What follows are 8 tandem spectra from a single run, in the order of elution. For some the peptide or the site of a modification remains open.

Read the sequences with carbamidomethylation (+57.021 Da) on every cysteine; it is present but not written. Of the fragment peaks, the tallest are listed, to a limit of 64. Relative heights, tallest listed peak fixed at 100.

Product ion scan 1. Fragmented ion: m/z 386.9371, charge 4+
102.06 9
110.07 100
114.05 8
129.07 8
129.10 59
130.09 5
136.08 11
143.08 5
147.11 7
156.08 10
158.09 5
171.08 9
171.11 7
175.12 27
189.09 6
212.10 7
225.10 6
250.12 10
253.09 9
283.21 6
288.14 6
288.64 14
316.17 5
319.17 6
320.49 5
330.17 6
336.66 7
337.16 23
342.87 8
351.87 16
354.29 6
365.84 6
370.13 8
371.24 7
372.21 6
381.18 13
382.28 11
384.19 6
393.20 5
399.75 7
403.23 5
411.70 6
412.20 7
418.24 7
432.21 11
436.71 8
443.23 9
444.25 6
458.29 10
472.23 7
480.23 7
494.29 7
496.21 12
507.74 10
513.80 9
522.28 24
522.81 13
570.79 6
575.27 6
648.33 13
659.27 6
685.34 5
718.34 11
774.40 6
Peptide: none found

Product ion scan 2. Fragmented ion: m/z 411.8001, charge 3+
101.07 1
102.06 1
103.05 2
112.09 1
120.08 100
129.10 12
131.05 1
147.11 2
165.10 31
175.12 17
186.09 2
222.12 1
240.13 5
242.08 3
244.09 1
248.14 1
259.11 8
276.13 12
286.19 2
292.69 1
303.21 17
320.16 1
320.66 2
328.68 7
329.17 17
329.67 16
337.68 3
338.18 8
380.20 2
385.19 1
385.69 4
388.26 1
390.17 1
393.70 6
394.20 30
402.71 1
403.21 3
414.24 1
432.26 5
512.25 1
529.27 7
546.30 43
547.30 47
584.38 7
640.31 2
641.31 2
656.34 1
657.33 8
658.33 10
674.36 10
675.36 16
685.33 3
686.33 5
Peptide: none found

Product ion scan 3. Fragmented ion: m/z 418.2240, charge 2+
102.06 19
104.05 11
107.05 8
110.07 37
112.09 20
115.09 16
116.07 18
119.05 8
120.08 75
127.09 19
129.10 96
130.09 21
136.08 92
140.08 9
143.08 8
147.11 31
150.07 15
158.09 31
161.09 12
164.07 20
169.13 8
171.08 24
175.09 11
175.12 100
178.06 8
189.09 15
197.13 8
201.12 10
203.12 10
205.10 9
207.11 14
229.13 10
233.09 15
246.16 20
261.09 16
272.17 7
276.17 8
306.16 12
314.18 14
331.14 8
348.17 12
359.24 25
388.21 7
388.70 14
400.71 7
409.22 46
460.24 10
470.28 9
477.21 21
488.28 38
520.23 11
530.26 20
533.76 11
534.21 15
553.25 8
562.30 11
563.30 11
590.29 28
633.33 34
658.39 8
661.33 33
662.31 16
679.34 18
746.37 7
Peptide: unknown

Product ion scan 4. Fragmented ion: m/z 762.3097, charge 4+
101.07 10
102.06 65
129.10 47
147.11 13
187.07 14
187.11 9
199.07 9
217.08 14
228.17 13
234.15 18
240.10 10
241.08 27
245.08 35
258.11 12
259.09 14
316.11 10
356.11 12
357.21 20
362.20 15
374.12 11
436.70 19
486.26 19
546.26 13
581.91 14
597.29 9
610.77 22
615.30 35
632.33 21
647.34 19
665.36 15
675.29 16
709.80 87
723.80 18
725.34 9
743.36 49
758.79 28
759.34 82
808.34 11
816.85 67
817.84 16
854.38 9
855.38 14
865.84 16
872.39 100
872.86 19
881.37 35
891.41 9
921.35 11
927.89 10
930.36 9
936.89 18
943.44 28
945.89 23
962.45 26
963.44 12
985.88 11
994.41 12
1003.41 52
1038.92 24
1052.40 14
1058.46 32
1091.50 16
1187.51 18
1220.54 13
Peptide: unidentified

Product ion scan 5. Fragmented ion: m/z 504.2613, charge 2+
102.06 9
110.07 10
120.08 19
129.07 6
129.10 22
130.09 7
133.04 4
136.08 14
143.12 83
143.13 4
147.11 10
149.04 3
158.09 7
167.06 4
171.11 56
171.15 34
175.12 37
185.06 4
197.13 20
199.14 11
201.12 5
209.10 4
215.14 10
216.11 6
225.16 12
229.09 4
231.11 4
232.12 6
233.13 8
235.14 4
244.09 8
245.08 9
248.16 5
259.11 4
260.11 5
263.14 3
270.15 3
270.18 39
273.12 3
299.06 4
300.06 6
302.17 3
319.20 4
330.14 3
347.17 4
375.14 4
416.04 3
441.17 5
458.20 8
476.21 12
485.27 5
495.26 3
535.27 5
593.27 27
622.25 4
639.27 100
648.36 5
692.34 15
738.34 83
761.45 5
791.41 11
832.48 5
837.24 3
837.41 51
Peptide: unknown

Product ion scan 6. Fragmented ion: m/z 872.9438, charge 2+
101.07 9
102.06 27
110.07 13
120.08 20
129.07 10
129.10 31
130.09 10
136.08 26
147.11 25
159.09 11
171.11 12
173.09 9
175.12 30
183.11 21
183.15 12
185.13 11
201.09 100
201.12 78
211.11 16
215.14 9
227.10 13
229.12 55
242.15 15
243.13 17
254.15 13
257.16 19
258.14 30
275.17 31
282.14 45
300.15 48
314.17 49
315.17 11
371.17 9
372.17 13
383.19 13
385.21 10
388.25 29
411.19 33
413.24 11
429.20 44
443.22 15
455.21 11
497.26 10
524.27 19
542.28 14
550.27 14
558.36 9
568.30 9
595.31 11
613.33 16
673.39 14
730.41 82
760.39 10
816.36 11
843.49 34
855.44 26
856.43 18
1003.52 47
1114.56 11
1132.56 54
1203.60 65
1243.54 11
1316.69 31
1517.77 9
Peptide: no confident match

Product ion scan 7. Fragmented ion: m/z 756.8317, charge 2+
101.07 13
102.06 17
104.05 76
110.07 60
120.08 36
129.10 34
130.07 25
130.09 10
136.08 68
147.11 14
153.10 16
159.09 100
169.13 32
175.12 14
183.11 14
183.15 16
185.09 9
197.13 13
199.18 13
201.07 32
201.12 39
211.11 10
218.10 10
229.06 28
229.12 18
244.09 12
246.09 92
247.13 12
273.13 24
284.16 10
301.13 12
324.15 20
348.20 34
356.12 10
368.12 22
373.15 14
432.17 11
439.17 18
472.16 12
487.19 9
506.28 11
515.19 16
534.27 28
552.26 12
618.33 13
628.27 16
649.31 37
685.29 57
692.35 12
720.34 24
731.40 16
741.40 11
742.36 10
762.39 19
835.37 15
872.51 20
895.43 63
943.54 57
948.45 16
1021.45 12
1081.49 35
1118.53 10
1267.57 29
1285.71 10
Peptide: no reliable match

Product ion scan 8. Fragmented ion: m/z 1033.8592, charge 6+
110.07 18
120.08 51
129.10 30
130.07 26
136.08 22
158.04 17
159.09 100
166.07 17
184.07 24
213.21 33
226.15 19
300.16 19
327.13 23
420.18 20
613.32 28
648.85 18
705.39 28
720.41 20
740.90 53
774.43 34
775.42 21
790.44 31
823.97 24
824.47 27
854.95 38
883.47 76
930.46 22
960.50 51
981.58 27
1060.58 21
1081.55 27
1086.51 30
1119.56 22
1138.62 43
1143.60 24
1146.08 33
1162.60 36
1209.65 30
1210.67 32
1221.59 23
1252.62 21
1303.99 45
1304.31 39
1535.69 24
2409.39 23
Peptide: no reliable match

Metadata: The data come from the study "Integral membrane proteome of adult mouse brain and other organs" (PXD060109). Sample species: Mus musculus. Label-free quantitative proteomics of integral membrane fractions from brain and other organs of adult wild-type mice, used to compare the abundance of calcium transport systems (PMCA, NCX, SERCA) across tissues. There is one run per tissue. Conditions of this sample: genotype: wild type; material: heart; extract: integral membrane fraction (carbonate-extracted); time: adult. Protease: trypsin.